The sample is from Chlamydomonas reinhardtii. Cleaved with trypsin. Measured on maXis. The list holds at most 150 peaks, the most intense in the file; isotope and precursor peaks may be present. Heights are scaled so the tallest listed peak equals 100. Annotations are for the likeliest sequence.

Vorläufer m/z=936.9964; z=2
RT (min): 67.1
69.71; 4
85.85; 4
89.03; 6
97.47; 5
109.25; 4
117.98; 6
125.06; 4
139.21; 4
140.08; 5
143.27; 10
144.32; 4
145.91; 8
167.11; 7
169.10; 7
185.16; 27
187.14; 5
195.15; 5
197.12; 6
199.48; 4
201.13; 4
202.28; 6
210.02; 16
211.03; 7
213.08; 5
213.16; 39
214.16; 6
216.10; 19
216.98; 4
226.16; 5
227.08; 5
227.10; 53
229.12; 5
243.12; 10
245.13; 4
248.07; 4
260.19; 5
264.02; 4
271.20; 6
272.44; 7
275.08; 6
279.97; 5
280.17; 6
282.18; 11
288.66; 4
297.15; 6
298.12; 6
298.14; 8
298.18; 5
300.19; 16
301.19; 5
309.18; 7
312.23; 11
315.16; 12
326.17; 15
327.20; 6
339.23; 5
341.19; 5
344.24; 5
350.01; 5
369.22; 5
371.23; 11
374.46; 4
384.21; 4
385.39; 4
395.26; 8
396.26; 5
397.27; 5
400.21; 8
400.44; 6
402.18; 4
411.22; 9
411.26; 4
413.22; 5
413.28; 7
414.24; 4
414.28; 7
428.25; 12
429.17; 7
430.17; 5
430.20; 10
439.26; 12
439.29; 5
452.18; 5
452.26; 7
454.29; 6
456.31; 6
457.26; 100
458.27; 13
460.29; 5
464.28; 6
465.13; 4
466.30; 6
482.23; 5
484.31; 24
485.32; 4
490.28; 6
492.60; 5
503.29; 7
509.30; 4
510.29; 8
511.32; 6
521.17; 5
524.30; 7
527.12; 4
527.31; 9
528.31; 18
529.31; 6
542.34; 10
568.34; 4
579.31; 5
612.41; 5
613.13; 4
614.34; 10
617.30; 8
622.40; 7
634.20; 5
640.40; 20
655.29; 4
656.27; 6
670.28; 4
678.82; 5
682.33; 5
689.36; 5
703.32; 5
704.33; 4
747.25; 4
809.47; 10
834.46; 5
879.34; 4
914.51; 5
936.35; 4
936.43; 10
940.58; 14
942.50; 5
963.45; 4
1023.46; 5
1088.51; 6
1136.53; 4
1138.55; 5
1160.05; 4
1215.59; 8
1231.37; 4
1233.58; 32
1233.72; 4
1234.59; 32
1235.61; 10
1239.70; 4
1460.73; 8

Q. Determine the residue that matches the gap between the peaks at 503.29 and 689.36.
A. The separation is 186.07, consistent with tryptophan (W) at residue mass 186.08.

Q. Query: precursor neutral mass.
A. Taking the proton mass 1.00728 off the m/z and then multiplying by 2 gives 1871.978 Da.

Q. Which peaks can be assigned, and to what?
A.
260.19 y2
503.29 y4
689.36 y5
1023.46 y8
1136.53 y9
1233.58 y10
617.30 y10 2+
1460.73 y12
213.16 b2
312.23 b3
413.28 b4
640.40 b6
1215.59 y10-H2O
195.15 b2-H2O
395.26 b4-H2O
509.30 b5-H2O
510.29 b5-NH3
622.40 b6-H2O
185.16 a2
315.16 int VTN
411.26 int LPLS
428.25 int IVTN
430.17 int WQD
214.16 b2 iso1
396.26 b4-H2O iso1
1234.59 y10 iso1

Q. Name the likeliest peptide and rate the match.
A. VIVTNLPLSC[Carbamidomethyl]SWQDLK
Chance of being right: 99%
Lower-ranked matches: none